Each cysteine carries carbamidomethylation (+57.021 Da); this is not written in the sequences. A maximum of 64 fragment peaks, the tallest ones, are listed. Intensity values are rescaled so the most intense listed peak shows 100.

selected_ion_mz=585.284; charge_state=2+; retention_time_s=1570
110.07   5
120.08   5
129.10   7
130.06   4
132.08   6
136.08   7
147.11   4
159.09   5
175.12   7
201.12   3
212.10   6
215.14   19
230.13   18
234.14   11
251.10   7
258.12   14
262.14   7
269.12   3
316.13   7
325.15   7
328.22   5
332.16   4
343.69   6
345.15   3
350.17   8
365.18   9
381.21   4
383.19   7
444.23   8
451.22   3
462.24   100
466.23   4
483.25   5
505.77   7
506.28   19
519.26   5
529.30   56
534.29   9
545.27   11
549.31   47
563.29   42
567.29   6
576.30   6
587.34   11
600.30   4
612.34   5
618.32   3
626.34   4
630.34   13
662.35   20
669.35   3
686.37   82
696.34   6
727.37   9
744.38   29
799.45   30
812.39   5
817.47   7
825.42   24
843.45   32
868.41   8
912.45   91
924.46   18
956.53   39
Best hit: AWSYVTPMSK 0.99
Mods: none
Molecular formula: C54H80N12O15S
Theoretical neutral mass: 1168.5587 Da
Explained intensity: 41%
Backbone bonds with an ion: 8 of 9
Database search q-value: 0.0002
Protein: Attractin/MKLN-like beta-propeller domain-containing protein (PPAR00522_LOCUS9740, A0A7S0UVS6)
Precursor neutral mass: 1168.553 Da
Order not shown by the fragments: A1-W2
Matched peaks:
129.10  y1-H2O
136.08  Imm-Y
147.11  y1
159.09  Imm-W
230.13  a2
234.14  y2
258.12  b2
316.13  int(PMS)
332.16  int(SYV-H2O)
345.15  b3
350.17  int(SYV)
365.18  y3
444.23  y4-H2O
451.22  int(SYVT)
462.24  y4
545.27  y5-H2O
563.29  y5
662.35  y6
825.42  y7
912.45  y8

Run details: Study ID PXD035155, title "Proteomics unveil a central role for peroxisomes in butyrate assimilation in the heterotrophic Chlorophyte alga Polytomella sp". Sample from Polytomella sp. SAG 198.80. Protease for the digest: trypsin. The peptides were measured on Q Exactive HF.